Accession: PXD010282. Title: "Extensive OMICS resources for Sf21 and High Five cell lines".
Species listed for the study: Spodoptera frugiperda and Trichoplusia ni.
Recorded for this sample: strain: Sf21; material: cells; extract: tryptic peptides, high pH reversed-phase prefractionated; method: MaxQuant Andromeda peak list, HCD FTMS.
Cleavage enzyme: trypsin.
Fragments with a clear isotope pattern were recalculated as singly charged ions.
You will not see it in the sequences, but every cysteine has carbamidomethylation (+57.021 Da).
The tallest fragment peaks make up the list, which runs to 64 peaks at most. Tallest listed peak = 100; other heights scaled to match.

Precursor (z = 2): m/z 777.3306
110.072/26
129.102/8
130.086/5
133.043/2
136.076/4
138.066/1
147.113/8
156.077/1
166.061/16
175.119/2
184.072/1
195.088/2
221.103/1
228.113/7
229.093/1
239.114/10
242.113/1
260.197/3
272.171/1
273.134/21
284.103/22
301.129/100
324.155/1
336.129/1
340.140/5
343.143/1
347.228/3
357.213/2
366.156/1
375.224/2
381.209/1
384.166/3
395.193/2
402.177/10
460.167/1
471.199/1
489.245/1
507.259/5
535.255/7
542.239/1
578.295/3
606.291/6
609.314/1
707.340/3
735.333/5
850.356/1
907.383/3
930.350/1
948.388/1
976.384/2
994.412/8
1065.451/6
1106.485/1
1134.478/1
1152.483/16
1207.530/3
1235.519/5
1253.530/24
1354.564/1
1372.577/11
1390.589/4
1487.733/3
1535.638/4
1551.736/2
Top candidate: YHTSASGDEACS(+27.99)LK
Est. probability: 90%
Elemental formula: C63H96N18O26S
Bonds covered: 13 of 13
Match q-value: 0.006
Labelled peaks: y1 at 147.11 | y2 at 260.20 | y3 at 375.22 | y4 at 535.26 | y5 at 606.29 | y6 at 735.33 | y7 at 850.36 | y8 at 907.38 | y9 at 994.41 | y10 at 1065.45 | y11 at 1152.48 | y12 at 1253.53 | y13 at 1390.59 | b2 at 301.13 | b3 at 402.18 | y1-H2O at 129.10 | y1-NH3 at 130.09 | y3-H2O at 357.21 | y11-H2O at 1134.48 | y12-H2O at 1235.52 | y13-H2O at 1372.58 | b3-H2O at 384.17 | b4-H2O at 471.20 | b5-H2O at 542.24 | b9-H2O at 930.35 | a2 at 273.13 | HT-H2O internal at 221.10 | HT internal at 239.11 | imm(H) at 110.07 | imm(C(cam)) at 133.04 | imm(Y) at 136.08